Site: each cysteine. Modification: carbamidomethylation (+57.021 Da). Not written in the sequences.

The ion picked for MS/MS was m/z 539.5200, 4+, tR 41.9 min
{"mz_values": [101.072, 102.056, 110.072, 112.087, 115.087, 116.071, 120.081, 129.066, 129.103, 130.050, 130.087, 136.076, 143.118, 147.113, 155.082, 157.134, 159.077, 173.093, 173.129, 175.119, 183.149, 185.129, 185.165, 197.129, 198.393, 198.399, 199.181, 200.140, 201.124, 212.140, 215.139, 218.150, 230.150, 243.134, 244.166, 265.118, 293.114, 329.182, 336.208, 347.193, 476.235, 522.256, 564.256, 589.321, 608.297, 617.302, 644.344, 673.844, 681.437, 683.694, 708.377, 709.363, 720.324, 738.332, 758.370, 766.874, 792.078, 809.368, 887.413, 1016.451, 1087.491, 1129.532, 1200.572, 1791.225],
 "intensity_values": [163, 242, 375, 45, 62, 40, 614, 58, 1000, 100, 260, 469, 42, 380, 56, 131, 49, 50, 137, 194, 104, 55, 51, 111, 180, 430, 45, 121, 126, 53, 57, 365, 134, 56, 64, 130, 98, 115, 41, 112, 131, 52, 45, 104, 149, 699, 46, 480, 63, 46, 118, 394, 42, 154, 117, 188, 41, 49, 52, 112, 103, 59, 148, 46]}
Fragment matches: 102.06: immonium E | 112.09: immonium R-NH3 | 129.10: y1-H2O | 130.09: y1-NH3 | 136.08: immonium Y | 147.11: y1 | 157.13: int AI-CO | 185.13: int AI | 200.14: y2-H2O | 201.12: y2-NH3 | 212.14: b2-H2O | 215.14: int IQ(deam)-CO | 218.15: y2 | 230.15: b2 | 243.13: int IQ(deam) | 265.12: int YE-CO | 293.11: int YE | 329.18: y3-H2O | 347.19: y3 | 476.24: y4 | 522.26: b4 | 589.32: y5 | 608.30: y10-H2O^2+ | 617.30: y10^2+ | 673.84: y11^2+ | 709.36: y12^2+ | 720.32: b6-H2O | 738.33: b6 | 758.37: y13-NH3^2+ | 766.87: y13^2+ | 809.37: b7
Match: TKYETDAIQ(deam)RTEELEEAK
Certainty: secure, 99%
Chemical formula: C91H147N23O37
Calculated monoisotopic mass: 2154.0328 Da
Precursor mass error: +8.4 ppm
Explained intensity: 63%
Cleavages seen: 11 of 17
Observed mass: 2154.051 Da

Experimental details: Sample origin: Homo sapiens. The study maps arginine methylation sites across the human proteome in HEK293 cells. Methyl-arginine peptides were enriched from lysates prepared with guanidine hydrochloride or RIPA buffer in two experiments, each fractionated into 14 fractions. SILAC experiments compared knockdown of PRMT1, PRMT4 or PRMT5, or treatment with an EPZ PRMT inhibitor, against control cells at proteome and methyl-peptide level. Conditions of this sample: strain: HEK293; material: cells; fraction: 09. The protease here was trypsin. Fragmentation by HCD.